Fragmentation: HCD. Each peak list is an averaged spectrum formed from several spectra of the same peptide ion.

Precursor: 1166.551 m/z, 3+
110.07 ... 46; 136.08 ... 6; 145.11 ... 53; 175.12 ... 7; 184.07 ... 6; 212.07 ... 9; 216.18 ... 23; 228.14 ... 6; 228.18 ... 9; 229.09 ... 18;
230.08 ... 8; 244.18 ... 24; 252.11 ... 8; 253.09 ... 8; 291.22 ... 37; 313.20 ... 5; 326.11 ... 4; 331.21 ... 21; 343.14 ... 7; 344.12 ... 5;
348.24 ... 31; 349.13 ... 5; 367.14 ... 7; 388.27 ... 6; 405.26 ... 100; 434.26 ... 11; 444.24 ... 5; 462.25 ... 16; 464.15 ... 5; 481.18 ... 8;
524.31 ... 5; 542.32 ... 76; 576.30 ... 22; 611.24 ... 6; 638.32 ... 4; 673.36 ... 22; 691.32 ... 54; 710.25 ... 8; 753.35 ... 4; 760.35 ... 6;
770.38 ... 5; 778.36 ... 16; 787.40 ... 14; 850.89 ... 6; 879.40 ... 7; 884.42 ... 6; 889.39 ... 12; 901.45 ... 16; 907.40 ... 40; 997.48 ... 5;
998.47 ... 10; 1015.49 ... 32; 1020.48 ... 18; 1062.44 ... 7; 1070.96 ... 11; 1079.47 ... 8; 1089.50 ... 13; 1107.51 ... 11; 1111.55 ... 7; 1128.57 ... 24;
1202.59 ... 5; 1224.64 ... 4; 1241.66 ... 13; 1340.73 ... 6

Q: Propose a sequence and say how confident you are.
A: [iTRAQ4plex]-VSMNDSELSLNNHDNNNDVIINNNMHGGK[iTRAQ4plex]
Assignment confidence: firm, 99%
Runners-up: none

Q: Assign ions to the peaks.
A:
ion	m/z
immonium H	110.07
whole tag	145.11
a1	216.18
int. LN	228.14
int. NN	229.09
int. ND	230.08
b1	244.18
int. NH	252.11
int. HD	253.09
y1	291.22
b2-H2O	313.20
b2	331.21
int. NNN	343.14
int. DNN	344.12
y2	348.24
int. NHD	367.14
y3	405.26
a3	434.26
b3-H2O	444.24
b3	462.25
int. NNHD	481.18
y4-H2O	524.31
y4	542.32
b4	576.30
y5	673.36
b5	691.32
b6-H2O	760.35
y6-NH3	770.38
b6	778.36
y6	787.40
b14 2+	850.89
a7	879.40
y7-NH3	884.42
b7-H2O	889.39
y7	901.45
b7	907.40
y8-NH3	998.47
y8	1015.49
b8	1020.48
b18-NH3 2+	1070.96
b18 2+	1079.47
b9-H2O	1089.50
b9	1107.51
y9-NH3	1111.55
y9	1128.57
b10-H2O	1202.59
y10-NH3	1224.64
y10	1241.66
y11	1340.73

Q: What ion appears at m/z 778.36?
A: mz=778.36; ion=b6; description=the first 6 residues (VSMNDS), charge 1+

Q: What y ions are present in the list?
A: y1, y2, y3, y4, y5, y6, y7, y8, y9, y10 and y11.

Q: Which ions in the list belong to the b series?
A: b1, b2, b3, b4, b5, b6, b7, b8, b9, b14 and b18.